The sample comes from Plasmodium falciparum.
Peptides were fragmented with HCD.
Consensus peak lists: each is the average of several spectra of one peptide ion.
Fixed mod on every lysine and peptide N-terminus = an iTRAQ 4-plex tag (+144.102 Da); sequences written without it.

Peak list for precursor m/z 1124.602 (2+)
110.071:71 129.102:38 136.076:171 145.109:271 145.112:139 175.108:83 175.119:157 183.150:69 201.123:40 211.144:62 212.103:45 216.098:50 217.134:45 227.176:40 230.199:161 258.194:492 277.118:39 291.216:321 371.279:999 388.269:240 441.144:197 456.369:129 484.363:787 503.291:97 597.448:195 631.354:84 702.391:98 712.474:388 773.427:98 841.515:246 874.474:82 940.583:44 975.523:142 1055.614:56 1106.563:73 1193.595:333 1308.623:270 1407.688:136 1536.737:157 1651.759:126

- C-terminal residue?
  R (arginine).

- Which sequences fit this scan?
  IIILDEVDSMTTAAQQSLR
Chance of being right: 99%

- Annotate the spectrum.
  175.12 y1
503.29 y4
631.35 y5
702.39 y6
773.43 y7
874.47 y8
975.52 y9
1106.56 y10
1193.60 y11
1308.62 y12
1407.69 y13
1536.74 y14
1651.76 y15
258.19 b1
371.28 b2
484.36 b3
597.45 b4
712.47 b5
841.52 b6
940.58 b7
1055.61 b8
230.20 a1
456.37 a3
201.12 int SL
216.10 int QS
227.18 int II
145.11 cleaved tag

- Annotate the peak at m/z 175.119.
  m/z 175.119 is assigned as y1, that is, the last residue (R), charge 1+.

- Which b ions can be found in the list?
  b1, b2, b3, b4, b5, b6, b7 and b8.